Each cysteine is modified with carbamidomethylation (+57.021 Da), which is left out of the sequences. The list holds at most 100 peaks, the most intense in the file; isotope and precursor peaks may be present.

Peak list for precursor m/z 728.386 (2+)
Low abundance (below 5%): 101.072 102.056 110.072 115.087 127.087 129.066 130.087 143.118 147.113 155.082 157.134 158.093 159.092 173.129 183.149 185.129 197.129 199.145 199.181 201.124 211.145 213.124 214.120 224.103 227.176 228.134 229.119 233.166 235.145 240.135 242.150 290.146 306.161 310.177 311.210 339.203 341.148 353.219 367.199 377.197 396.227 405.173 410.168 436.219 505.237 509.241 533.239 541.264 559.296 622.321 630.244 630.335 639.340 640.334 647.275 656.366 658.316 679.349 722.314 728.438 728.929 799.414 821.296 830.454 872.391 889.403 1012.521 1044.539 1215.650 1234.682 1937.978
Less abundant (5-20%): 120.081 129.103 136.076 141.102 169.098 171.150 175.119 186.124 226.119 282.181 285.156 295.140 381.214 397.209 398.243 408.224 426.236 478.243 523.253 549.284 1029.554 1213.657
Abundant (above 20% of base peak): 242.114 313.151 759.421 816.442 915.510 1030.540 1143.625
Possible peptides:
* SGPALN(deam)VGPIATAMR [near certain, 99%]
Backbone bonds with an ion: 12 of 14 | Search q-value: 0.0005 | Source protein: Kinesin-like protein (Tb10.61.1750, Q388B7) | Protein positions: 394-408 | Neutral mass: 1454.757 Da | Order not shown by the fragments: S1-G2, P9-I10
Ion assignments:
int(GP-CO): 127.09
int(PA-CO): 141.10
int(GP): 155.08
int(AL-CO): 157.13
y1-NH3: 158.09
int(PA): 169.10
y1: 175.12
int(PI-CO): 183.15
int(AL): 185.13
int(LN(deam)-CO): 201.12
int(PI): 211.15
a3: 214.12
b3-H2O: 224.10
int(GPA): 226.12
int(LN(deam)): 229.12
b3: 242.11
int(PAL): 282.18
a4: 285.16
b4-H2O: 295.14
y2: 306.16
b4: 313.15
int(GPAL): 339.20
y3: 377.20
int(PALN(deam)): 397.21
a5: 398.24
b5-H2O: 408.22
b5: 426.24
y4: 478.24
b6-H2O: 523.25
b6: 541.26
y5: 549.28
b7-H2O: 622.32
b7: 640.33
y13 2+: 656.37
b8-H2O: 679.35
y7: 759.42
y8-NH3: 799.41
y8: 816.44
y9: 915.51
y10-H2O: 1012.52
y10: 1030.54
y11: 1143.63

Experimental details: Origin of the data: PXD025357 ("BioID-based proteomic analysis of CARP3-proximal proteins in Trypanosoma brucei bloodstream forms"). Organism: Trypanosoma brucei. Proteolysis was carried out with trypsin. The data come from Q Exactive. Fragments with a clear isotope pattern were recalculated as singly charged ions.